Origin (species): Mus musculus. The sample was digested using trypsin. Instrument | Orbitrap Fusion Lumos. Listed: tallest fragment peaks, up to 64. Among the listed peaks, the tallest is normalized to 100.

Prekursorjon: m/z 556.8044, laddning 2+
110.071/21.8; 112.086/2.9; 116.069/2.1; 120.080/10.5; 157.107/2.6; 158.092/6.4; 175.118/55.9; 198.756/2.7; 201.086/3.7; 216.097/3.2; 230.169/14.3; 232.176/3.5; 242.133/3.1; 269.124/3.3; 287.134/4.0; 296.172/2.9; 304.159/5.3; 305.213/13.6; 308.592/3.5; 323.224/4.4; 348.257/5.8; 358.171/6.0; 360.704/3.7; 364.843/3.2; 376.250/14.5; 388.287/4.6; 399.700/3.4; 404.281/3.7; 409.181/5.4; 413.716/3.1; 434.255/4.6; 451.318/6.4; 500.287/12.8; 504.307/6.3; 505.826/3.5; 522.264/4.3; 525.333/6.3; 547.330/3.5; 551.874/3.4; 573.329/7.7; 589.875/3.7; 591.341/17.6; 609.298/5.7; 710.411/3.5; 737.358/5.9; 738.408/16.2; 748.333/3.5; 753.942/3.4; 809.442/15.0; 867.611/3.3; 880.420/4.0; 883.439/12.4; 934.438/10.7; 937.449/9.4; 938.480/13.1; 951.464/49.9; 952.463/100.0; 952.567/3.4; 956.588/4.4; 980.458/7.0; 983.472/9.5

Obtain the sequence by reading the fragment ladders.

Precursor m/z 556.8044 at 2+ works out to 1111.594 Da neutral mass.

For the y series, read from the C-terminus and start from water plus a proton (19.018):
y1 175.118: +156.100 = R
y2 304.159: +129.041 = E
y4 522.264: +218.105 = a gap that fits A + F (order open)
y5 609.298: +87.034 = S
y6 737.358: +128.060 = Q
Step from the last y ion to MH+: 375.24 = A with the terminal +304.21

b ladder as read from the N-terminus, with a proton (1.007) as the base:
b1 376.250: +375.243 = A with the terminal +304.21
b2 504.307: +128.057 = Q
b3 591.341: +87.034 = S
b4 738.408: +147.067 = F
b5 809.442: +71.034 = A
b6 938.480: +129.038 = E
Remaining mass between the last b ion and MH+ - H2O: 156.11 = R

Matched peptide: (+304.21)-AQSFAER. Calculated mass: 1111.595 Da.

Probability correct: 0.99
Fragment assignments:
175.118	y1
304.159	y2
522.264	y4
609.298	y5
737.358	y6
376.250	b1
504.307	b2
591.341	b3
738.408	b4
809.442	b5
938.480	b6
157.107	y1-H2O
158.092	y1-NH3
287.134	y2-NH3
358.171	y3-NH3
573.329	b3-H2O
348.257	a1
710.411	a4
112.086	R-NH3 immonium
120.080	F immonium
305.213	tag ion